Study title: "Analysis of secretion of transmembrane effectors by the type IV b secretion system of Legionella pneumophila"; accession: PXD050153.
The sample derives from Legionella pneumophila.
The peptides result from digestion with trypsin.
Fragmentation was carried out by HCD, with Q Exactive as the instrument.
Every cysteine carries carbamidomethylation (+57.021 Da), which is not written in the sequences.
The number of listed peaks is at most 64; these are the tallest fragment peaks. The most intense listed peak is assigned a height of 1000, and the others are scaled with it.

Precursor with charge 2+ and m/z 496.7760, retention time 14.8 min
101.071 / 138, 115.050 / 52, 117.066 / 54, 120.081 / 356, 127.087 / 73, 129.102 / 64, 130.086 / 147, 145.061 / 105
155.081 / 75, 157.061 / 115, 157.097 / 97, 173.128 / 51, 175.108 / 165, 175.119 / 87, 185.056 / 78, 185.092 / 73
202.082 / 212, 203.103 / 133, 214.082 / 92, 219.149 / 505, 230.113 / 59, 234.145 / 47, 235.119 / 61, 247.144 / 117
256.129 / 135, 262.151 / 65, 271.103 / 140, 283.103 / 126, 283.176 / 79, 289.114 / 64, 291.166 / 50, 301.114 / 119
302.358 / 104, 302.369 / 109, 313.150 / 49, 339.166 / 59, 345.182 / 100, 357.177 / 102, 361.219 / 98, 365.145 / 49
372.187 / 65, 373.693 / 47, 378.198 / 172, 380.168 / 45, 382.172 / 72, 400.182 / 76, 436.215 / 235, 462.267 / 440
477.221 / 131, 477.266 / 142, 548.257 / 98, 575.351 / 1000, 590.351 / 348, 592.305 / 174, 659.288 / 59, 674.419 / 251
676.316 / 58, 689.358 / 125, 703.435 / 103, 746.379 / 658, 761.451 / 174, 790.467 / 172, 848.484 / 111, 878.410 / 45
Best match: GSSSVITVSR
How sure: 90%
Modified residues: none
Elemental formula: C40H73N13O16
Monoisotopic mass: 991.5298 Da
Error: +7.7 ppm
Intensity explained: 29%
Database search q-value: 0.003
Order not fixed by the main ion series: G1-S2
Labelled peaks:
575.351,y5
462.267,y4
674.419,y6
761.451,y7
301.114,b4-H2O
848.484,y8
145.061,b2
361.219,y3
214.082,b3-H2O
175.119,y1
400.182,b5-H2O
262.151,y2
117.066,a2